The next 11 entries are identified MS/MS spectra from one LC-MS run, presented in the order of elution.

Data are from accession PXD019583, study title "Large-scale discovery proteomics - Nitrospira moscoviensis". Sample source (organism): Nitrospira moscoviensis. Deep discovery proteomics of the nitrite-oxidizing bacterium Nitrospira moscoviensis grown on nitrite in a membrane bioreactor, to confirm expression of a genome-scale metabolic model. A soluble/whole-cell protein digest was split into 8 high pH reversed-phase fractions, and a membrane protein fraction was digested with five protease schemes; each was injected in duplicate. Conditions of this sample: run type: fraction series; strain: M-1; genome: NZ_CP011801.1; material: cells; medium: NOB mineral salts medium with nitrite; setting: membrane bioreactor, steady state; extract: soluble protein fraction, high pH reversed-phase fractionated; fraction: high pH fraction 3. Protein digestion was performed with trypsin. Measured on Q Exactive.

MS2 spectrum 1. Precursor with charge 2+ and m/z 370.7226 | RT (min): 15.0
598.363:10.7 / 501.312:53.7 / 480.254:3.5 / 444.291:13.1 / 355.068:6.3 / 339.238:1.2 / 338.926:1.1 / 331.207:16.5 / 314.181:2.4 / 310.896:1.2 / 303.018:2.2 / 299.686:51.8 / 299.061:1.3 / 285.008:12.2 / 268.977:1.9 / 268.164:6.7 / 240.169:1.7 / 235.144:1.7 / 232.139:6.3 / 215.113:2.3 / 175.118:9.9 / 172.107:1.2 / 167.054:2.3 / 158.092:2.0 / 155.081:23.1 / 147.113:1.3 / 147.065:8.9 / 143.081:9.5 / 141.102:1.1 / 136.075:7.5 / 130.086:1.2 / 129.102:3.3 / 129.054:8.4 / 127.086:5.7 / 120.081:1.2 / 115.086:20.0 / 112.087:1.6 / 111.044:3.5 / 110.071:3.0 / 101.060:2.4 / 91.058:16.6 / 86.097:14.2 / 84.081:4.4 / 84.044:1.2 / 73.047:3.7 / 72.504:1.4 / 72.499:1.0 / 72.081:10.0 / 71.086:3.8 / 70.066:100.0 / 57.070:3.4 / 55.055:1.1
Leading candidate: AAPGIVGR, 99%
Elemental formula: C32H57N11O9; Precursor mass error: -4.6 ppm; Intensity explained: 76%; Bond coverage: 6 of 7
Fragment ions: 70.066 = immonium P | 72.081 = immonium V | 86.097 = immonium L/I | 112.087 = immonium R-NH3 | 115.086 = a2 | 127.086 = internal PG-CO | 143.081 = b2 | 155.081 = internal PG | 158.092 = y1-NH3 | 175.118 = y1 | 215.113 = y2-NH3 | 232.139 = y2 | 268.164 = internal PGI | 299.686 = y6 2+ | 314.181 = y3-NH3 | 331.207 = y3 | 444.291 = y4 | 501.312 = y5 | 598.363 = y6

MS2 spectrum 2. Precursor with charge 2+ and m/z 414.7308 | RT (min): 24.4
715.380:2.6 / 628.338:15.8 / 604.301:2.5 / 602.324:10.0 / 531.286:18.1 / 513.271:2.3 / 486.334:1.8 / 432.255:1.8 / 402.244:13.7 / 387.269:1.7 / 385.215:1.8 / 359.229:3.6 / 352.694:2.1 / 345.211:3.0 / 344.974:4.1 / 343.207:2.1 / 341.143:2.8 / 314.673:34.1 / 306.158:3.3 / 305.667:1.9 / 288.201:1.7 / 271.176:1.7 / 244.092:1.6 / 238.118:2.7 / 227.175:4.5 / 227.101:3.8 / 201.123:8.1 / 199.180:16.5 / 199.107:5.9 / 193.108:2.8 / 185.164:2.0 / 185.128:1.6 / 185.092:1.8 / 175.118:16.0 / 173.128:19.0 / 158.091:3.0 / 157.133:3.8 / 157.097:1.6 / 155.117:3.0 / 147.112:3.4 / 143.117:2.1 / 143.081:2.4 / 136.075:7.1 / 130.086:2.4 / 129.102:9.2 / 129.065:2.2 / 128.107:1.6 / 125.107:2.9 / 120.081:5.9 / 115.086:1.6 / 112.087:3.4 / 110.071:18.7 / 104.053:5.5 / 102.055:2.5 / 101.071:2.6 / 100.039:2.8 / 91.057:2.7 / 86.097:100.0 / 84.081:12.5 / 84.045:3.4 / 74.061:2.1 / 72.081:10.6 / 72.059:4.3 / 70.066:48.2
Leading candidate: LSPENLR, 99%
Elemental formula: C35H61N11O12; Precursor mass error: -3.7 ppm; Intensity explained: 64%; Bond coverage: 5 of 6
Fragment ions: 70.066 = immonium P | 84.045 = immonium E-H2O | 86.097 = immonium L/I | 102.055 = immonium E | 112.087 = immonium R-NH3 | 157.097 = internal SP-CO | 158.091 = y1-NH3 | 173.128 = a2 | 175.118 = y1 | 185.092 = internal SP | 199.107 = internal PE-CO | 201.123 = b2 | 227.101 = internal PE | 244.092 = internal EN | 271.176 = y2-NH3 | 288.201 = y2 | 305.667 = y5-H2O 2+ | 306.158 = y5-NH3 2+ | 314.673 = y5 2+ | 341.143 = internal PEN | 385.215 = y3-NH3 | 402.244 = y3 | 513.271 = y4-H2O | 531.286 = y4 | 628.338 = y5

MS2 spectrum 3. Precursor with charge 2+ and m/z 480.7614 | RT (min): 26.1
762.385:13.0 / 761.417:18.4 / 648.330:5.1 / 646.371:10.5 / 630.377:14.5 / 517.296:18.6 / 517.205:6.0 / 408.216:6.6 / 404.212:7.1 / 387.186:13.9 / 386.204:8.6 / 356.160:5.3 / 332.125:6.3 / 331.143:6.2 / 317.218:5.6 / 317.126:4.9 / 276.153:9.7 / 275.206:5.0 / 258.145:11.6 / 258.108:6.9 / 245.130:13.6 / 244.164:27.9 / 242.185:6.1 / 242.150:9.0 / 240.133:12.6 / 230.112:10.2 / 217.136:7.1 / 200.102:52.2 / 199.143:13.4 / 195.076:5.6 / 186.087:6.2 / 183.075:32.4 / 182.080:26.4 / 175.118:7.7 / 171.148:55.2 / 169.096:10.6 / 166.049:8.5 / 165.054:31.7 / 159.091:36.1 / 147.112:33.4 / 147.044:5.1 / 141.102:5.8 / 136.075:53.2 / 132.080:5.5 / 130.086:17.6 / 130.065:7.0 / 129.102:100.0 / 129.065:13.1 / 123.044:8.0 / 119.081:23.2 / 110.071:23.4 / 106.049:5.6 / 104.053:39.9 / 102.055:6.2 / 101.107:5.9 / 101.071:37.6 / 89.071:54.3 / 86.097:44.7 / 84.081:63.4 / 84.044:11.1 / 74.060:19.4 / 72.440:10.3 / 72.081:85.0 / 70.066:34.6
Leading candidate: AQMLLQEK, 90% / VVNAMEAVK, 5%
Elemental formula: C41H73N11O13S; Precursor mass error: -2.9 ppm; Intensity explained: 44%; Bond coverage: 6 of 7
Fragment ions under the best match: 84.044 = immonium E-H2O | 84.081 = immonium K-NH3 | 86.097 = immonium L/I | 101.071 = immonium Q | 101.107 = immonium K | 102.055 = immonium E | 104.053 = immonium M | 129.102 = y1-H2O | 130.086 = y1-NH3 | 147.112 = y1 | 183.075 = b2-NH3 | 200.102 = b2 | 258.145 = y2-H2O | 276.153 = y2 | 331.143 = b3 | 386.204 = y3-H2O | 387.186 = y3-NH3 | 404.212 = y3 | 517.296 = y4 | 630.377 = y5 | 761.417 = y6

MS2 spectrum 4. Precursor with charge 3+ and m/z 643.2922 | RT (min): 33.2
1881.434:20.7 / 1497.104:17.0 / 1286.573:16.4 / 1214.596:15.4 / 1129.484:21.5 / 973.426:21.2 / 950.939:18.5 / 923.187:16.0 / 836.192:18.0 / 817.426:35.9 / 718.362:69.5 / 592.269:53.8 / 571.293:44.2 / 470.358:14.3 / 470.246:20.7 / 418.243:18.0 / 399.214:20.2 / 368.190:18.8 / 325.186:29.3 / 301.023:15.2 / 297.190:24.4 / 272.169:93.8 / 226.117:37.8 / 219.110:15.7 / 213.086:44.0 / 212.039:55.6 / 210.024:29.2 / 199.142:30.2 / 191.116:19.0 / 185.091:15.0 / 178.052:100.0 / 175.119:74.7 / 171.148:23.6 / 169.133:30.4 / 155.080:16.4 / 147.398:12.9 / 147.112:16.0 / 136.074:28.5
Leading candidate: GGPDGGDGGNGGNVVFTASHR, 90%
Elemental formula: C78H118N28O30; Precursor mass error: -1.1 ppm; Intensity explained: 21%; Bond coverage: 5 of 20
Fragment ions: 175.119 = y1 | 470.246 = y4 | 571.293 = y5 | 718.362 = y6 | 817.426 = y7

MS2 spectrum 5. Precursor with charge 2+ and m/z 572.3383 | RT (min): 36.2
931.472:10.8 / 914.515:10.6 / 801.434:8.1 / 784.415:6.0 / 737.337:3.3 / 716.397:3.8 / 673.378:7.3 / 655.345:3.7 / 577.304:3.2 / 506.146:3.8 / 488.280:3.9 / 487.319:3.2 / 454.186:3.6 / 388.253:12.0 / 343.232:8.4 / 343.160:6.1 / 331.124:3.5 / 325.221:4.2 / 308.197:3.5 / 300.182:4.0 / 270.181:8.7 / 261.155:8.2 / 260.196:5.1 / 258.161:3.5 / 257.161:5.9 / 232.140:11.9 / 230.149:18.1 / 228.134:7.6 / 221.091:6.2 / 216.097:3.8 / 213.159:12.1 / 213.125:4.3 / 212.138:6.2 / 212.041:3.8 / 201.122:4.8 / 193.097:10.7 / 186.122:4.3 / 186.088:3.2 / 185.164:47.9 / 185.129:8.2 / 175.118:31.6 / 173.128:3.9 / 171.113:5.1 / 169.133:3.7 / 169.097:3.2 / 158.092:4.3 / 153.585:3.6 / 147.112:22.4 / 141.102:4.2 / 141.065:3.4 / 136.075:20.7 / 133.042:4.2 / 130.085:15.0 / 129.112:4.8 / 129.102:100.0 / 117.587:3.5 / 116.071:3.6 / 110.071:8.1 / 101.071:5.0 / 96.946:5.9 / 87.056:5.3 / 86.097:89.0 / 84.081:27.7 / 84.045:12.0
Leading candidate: TKIQDAVGALK, 99%
Elemental formula: C50H90N14O16; Precursor mass error: -3.4 ppm; Intensity explained: 55%; Bond coverage: 7 of 10
Fragment ions: 84.045 = immonium Q-NH3 | 84.081 = immonium K-NH3 | 86.097 = immonium L/I | 101.071 = immonium Q | 129.102 = y1-H2O | 130.085 = y1-NH3 | 147.112 = y1 | 212.138 = b2-H2O | 213.125 = b2-NH3 | 228.134 = internal AVG | 230.149 = b2 | 260.196 = y2 | 325.221 = b3-H2O | 343.160 = internal DAVG | 343.232 = b3 | 388.253 = y4 | 487.319 = y5 | 673.378 = y7 | 784.415 = y8-NH3 | 801.434 = y8 | 914.515 = y9

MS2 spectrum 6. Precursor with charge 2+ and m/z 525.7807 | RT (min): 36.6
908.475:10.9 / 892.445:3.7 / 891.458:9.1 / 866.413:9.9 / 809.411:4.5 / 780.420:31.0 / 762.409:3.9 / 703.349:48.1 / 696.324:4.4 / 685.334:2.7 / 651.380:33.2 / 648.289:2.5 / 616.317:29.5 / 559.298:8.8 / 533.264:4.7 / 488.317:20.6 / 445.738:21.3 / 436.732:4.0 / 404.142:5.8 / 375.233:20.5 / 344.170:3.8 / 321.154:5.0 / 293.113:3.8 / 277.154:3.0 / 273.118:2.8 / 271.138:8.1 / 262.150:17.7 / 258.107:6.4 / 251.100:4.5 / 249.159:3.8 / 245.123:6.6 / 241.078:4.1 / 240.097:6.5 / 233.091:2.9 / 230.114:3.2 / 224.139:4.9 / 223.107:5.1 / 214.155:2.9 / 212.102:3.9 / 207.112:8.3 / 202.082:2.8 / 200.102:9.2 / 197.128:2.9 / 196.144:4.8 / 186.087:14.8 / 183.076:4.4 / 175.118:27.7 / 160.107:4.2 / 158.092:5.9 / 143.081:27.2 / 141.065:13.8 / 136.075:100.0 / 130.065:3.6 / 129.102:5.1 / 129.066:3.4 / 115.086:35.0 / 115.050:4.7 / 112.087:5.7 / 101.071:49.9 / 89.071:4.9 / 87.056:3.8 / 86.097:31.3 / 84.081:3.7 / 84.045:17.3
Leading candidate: AAQEYLLSR, 99%
Elemental formula: C46H75N13O15; Precursor mass error: -3.5 ppm; Intensity explained: 67%; Bond coverage: 7 of 8
Fragment ions: 84.045 = immonium E-H2O | 86.097 = immonium L/I | 101.071 = immonium Q | 112.087 = immonium R-NH3 | 115.086 = a2 | 136.075 = immonium Y | 143.081 = b2 | 158.092 = y1-NH3 | 175.118 = y1 | 200.102 = internal AQ | 230.114 = internal QE-CO | 240.097 = internal QE-H2O | 245.123 = y2-NH3 | 249.159 = internal YL-CO | 258.107 = internal QE | 262.150 = y2 | 271.138 = b3 | 277.154 = internal YL | 293.113 = internal EY | 375.233 = y3 | 445.738 = y7-H2O 2+ | 488.317 = y4 | 651.380 = y5 | 762.409 = y6-H2O | 780.420 = y6 | 891.458 = y7-NH3 | 908.475 = y7
Further peaks fit a co-eluting peptide: GGAYSGPTWR (2+, m/z 526.25): 115.050 = b2 | 186.087 = b3 | 559.298 = y4 | 616.317 = y5 | 703.349 = y6 | 866.413 = y7

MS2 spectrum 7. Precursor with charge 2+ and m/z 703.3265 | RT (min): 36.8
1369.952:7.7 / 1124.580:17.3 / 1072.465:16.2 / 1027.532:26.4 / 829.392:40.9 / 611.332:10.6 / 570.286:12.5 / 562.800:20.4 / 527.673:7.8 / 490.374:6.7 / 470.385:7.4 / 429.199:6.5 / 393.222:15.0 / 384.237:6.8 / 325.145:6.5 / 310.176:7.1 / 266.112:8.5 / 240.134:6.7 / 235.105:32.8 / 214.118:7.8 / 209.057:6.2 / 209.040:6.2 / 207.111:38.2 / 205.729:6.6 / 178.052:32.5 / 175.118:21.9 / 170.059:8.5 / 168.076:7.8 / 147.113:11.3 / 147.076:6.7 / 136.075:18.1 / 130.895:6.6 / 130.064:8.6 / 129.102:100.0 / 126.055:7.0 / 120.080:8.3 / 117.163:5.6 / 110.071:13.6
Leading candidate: SFVNEPHSDFAR, 90%
Elemental formula: C62H88N18O20; Precursor mass error: -2.7 ppm; Intensity explained: 32%; Bond coverage: 5 of 11
Fragment ions: 110.071 = immonium H | 120.080 = immonium F | 175.118 = y1 | 207.111 = a2 | 235.105 = b2 | 393.222 = y3 | 829.392 = y7 | 1072.465 = y9

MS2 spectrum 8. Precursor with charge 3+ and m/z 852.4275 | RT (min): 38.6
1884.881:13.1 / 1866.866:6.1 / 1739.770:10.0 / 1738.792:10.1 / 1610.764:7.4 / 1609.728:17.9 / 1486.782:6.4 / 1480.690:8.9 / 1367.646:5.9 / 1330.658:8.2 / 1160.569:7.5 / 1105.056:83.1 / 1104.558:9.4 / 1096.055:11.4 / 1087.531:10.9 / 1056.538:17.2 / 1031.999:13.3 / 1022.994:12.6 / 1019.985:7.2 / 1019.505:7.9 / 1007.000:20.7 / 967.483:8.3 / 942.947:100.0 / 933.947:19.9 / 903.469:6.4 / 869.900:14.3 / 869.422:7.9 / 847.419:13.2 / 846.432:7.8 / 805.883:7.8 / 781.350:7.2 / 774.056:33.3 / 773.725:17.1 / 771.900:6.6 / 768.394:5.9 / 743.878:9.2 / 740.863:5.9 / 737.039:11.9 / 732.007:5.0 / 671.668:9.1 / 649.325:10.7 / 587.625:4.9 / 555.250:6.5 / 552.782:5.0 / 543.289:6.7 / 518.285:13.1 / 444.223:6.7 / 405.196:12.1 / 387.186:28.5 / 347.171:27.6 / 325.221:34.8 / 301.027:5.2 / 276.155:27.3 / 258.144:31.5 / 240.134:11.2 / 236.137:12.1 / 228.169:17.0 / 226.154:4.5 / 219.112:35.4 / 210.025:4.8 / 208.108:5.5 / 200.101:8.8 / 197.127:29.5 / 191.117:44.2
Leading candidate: FAQPVKPGEDRPEPTKEMIEEK, 99%
Elemental formula: C112H179N29O37S; Precursor mass error: -5.1 ppm; Intensity explained: 71%; Bond coverage: 12 of 21
Fragment ions: 191.117 = a2 | 197.127 = internal PV | 200.101 = internal AQ | 219.112 = b2 | 226.154 = internal KP | 228.169 = internal VK | 258.144 = y2-H2O | 276.155 = y2 | 325.221 = internal PVK | 347.171 = b3 | 387.186 = y3-H2O | 405.196 = y3 | 444.223 = b4 | 518.285 = y4 | 543.289 = b5 | 552.782 = y9 2+ | 555.250 = internal PGEDR | 649.325 = y5 | 737.039 = y19 3+ | 743.878 = y12 2+ | 846.432 = p-H2O 3+ | 933.947 = y16-H2O 2+ | 942.947 = y16 2+ | 1007.000 = y17 2+ | 1019.505 = b18 2+ | 1056.538 = y18 2+ | 1087.531 = y9-NH3 | 1096.055 = y19-H2O 2+ | 1104.558 = y9 | 1105.056 = y19 2+ | 1160.569 = y20-NH3 2+ | 1330.658 = y11 | 1486.782 = y12 | 1866.866 = y16-H2O | 1884.881 = y16

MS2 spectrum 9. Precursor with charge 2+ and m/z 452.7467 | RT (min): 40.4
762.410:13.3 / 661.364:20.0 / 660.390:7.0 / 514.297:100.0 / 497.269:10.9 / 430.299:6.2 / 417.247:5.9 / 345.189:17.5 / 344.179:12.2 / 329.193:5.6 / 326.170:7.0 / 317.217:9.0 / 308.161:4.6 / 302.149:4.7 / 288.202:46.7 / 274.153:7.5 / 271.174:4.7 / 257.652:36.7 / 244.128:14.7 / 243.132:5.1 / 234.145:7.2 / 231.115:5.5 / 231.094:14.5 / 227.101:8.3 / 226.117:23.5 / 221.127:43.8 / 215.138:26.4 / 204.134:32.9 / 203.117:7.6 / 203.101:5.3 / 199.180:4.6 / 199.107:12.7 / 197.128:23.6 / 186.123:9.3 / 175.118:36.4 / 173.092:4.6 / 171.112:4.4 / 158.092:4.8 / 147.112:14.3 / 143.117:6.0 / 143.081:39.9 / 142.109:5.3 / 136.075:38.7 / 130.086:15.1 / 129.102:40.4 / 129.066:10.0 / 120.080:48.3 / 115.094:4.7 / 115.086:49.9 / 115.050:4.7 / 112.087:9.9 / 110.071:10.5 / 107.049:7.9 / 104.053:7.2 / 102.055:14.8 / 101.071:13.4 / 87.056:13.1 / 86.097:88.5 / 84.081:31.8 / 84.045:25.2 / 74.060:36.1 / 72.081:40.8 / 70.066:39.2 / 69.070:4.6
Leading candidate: AATFPELR, 99%
Elemental formula: C41H65N11O12; Precursor mass error: -2.8 ppm; Intensity explained: 56%; Bond coverage: 6 of 7
Fragment ions: 70.066 = immonium P | 74.060 = immonium T | 84.045 = immonium E-H2O | 86.097 = immonium L/I | 102.055 = immonium E | 112.087 = immonium R-NH3 | 115.086 = a2 | 120.080 = immonium F | 143.081 = b2 | 158.092 = y1-NH3 | 173.092 = internal AT | 175.118 = y1 | 199.107 = internal PE-CO | 226.117 = b3-H2O | 227.101 = internal PE | 244.128 = b3 | 257.652 = y4 2+ | 271.174 = y2-NH3 | 288.202 = y2 | 417.247 = y3 | 497.269 = y4-NH3 | 514.297 = y4 | 661.364 = y5 | 762.410 = y6
Further peaks fit a co-eluting peptide: EITELIGK (2+, m/z 451.76): 147.112 = y1 | 204.134 = y2 | 243.132 = b2 | 317.217 = y3 | 344.179 = b3 | 430.299 = y4 | 660.390 = y6

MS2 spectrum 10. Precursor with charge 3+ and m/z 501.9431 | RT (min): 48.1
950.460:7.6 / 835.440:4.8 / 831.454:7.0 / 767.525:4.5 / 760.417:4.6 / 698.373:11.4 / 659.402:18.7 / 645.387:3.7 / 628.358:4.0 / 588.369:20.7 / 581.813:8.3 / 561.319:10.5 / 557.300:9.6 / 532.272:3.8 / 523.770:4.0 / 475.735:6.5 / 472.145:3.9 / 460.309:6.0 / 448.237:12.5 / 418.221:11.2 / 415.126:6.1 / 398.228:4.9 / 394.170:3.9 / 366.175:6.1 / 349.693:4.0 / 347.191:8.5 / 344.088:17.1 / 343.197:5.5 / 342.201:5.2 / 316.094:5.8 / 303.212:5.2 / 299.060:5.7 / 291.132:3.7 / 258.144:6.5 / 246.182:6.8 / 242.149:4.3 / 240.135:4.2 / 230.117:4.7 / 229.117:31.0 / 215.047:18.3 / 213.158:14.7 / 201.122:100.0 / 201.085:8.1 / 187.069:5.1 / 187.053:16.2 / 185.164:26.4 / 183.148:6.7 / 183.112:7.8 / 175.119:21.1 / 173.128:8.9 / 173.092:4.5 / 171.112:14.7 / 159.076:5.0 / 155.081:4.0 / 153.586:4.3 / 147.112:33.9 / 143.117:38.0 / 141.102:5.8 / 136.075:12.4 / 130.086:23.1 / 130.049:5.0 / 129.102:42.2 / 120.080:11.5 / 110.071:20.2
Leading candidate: DLLVLDHHITAEK, 99%
Elemental formula: C67H110N18O21; Precursor mass error: -1.2 ppm; Intensity explained: 55%; Bond coverage: 10 of 12
Fragment ions: 110.071 = immonium H | 129.102 = y1-H2O | 130.086 = y1-NH3 | 147.112 = y1 | 155.081 = internal TA-H2O | 173.092 = internal TA | 185.164 = internal LV-CO | 201.085 = internal AE | 201.122 = a2 | 213.158 = internal LV | 229.117 = b2 | 258.144 = y2-H2O | 342.201 = b3 | 347.191 = y3 | 349.693 = y6 2+ | 366.175 = internal LDH | 418.221 = y7 2+ | 448.237 = y4 | 475.735 = y8 2+ | 523.770 = y9-NH3 2+ | 532.272 = y9 2+ | 561.319 = y5 | 581.813 = y10 2+ | 698.373 = y6 | 835.440 = y7 | 950.460 = y8

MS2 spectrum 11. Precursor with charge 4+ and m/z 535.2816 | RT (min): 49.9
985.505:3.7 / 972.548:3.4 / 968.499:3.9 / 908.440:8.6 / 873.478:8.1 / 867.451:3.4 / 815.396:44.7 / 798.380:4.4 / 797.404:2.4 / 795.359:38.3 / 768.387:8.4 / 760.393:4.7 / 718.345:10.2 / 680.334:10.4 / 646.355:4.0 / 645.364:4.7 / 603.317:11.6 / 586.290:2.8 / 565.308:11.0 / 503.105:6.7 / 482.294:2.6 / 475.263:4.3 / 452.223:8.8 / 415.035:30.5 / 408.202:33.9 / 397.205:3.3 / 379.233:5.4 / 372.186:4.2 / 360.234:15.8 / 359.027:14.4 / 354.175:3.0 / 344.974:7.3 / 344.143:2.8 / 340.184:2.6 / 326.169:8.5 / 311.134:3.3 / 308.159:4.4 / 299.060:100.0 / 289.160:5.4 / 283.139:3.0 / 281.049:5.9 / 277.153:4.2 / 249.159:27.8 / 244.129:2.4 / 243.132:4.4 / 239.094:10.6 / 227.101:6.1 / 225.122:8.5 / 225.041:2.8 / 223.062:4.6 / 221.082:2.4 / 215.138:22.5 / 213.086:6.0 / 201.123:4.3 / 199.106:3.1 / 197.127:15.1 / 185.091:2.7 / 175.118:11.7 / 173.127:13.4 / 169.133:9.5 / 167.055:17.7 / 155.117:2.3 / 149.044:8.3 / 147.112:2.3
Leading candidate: ELTVGDKAPELGIPDQDGKR, 90%
Elemental formula: C91H152N26O33; Precursor mass error: -2.0 ppm; Intensity explained: 30%; Bond coverage: 8 of 19
Fragment ions: 175.118 = y1 | 215.138 = a2 | 225.122 = b2-H2O | 243.132 = b2 | 326.169 = b3-H2O | 340.184 = internal PEL | 360.234 = y3 | 372.186 = internal GDKA | 397.205 = internal PELG | 408.202 = y7 2+ | 475.263 = y4 | 586.290 = y5-NH3 | 603.317 = y5 | 718.345 = y6 | 797.404 = b8-NH3 | 815.396 = y7 | 985.505 = y9
Further peaks fit a co-eluting peptide: YLDDLYGGR (2+, m/z 536.26): 277.153 = b2 | 289.160 = y3 | 452.223 = y4 | 565.308 = y5 | 680.334 = y6 | 795.359 = y7 | 908.440 = y8